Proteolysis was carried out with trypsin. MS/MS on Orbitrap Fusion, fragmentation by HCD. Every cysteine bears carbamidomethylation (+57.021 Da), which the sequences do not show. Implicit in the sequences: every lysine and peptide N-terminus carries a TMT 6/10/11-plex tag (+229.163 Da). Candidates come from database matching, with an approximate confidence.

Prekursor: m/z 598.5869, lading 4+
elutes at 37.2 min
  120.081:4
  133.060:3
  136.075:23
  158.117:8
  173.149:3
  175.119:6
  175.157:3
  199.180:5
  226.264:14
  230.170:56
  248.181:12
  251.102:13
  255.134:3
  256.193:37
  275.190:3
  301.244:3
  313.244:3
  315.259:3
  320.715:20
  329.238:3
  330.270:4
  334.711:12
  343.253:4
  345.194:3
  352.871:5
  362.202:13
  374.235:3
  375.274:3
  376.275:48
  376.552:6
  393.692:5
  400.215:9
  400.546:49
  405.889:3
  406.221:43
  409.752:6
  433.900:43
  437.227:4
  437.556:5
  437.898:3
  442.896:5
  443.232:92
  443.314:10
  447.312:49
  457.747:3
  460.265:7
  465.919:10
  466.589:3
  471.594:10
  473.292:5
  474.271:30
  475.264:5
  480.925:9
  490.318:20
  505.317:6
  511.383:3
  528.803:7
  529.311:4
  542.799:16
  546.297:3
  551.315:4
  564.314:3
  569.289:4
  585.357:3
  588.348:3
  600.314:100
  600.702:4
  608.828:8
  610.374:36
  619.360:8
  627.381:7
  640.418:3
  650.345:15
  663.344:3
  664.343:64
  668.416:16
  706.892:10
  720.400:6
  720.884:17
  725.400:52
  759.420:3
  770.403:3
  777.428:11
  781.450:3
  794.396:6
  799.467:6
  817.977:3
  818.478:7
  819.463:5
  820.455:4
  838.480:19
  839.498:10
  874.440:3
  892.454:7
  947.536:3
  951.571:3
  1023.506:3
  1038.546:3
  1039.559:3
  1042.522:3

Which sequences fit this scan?
CKAEHDQLLLN(+0.98)YAK
P(correct): 99%

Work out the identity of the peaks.
136.075 -> imm(Y), 230.170 -> tag ion, 362.202 -> b5+++, 374.235 -> b2++, 376.275 -> y1+, 400.546 -> b6+++, 409.752 -> b3++, 443.232 -> b7+++, 447.312 -> y2+, 474.271 -> b4++, 480.925 -> b8+++, 542.799 -> b5++, 588.348 -> y8-NH3++, 600.314 -> b6++, 610.374 -> y3+, 664.343 -> b7++, 720.884 -> b8++, 725.400 -> y4+, 777.428 -> b9++, 838.480 -> y5+, 947.536 -> b4+, 951.571 -> y6+

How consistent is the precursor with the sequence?
The deviation from the calculated m/z of 598.5882 is -2.2 ppm.

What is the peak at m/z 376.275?
Identity of m/z 376.275: y1+ - the last residue (K), charge 1+.